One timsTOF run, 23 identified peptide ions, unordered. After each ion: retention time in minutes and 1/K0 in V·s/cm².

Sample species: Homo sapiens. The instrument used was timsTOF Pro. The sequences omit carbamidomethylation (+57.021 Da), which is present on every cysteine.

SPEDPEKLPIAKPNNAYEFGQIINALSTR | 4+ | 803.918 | 83.9 min | 1.045
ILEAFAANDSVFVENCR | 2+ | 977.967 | 73.4 min | 1.152
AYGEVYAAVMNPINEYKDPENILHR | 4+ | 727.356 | 78.0 min | 0.986
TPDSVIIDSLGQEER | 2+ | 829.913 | 62.9 min | 1.077
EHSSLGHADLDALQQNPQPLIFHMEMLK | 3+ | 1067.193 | 77.6 min | 1.142
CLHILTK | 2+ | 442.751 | 26.6 min | 0.815
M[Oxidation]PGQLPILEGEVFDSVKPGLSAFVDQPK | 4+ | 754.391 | 97.5 min | 0.988
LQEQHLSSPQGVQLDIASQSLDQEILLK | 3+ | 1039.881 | 81.6 min | 1.123
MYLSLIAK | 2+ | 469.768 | 59.8 min | 0.837
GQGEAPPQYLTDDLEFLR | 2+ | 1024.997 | 85.7 min | 1.207
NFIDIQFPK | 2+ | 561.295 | 73.4 min | 0.871
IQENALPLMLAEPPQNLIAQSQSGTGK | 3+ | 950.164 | 91.0 min | 1.057
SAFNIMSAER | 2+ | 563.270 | 48.2 min | 0.873
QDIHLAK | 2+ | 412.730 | 15.8 min | 0.783
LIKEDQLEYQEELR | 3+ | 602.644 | 47.3 min | 0.845
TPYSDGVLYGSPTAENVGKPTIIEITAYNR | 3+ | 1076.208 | 75.4 min | 1.104
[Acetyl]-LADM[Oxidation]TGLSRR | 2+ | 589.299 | 42.5 min | 0.936
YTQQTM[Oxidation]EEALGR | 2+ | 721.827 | 27.1 min | 0.998
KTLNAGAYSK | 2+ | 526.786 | 11.8 min | 0.870
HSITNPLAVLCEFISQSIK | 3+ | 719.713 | 108.9 min | 1.009
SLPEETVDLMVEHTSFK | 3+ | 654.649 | 74.5 min | 0.920
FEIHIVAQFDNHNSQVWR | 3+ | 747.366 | 66.4 min | 0.975
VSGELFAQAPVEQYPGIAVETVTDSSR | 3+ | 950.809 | 86.4 min | 1.079